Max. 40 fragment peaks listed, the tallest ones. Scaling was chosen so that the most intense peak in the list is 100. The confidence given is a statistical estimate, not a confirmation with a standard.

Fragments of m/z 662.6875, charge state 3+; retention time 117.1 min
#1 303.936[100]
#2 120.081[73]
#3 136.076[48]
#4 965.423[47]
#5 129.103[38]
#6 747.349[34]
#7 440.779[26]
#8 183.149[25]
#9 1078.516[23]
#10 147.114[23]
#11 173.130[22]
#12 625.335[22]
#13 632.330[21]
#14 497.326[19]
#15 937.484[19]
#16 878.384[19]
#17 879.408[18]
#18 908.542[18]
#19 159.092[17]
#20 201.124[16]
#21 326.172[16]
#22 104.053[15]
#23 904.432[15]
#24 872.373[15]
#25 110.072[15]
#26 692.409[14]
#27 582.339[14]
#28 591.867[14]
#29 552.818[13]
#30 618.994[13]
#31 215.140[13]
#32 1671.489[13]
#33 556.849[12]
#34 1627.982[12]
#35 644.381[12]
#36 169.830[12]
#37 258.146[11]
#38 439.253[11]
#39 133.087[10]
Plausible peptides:
1) LPDLIKEVLSMDDEIQK | almost certain
PTMs: none
Formula: C87H148N20O30S
Species: Mus musculus
Observed mass: 1985.041 Da
Residues the ladder does not order: L1-D3, I5-V8, D13-Q16
What each peak is: 104.053 = M immonium, 129.103 = y1-H2O, 147.114 = y1, 183.149 = a2, 258.146 = y2-NH3, 326.172 = b3, 439.253 = b4, 632.330 = y5, 747.349 = y6, 878.384 = y7, 908.542 = b8, 965.423 = y8, 1078.516 = y9

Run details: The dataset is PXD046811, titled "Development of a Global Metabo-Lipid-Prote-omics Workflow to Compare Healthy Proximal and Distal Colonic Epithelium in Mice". Species: Mus musculus. Digestion: trypsin. Instrument and fragmentation method: Q Exactive HF-X, HCD.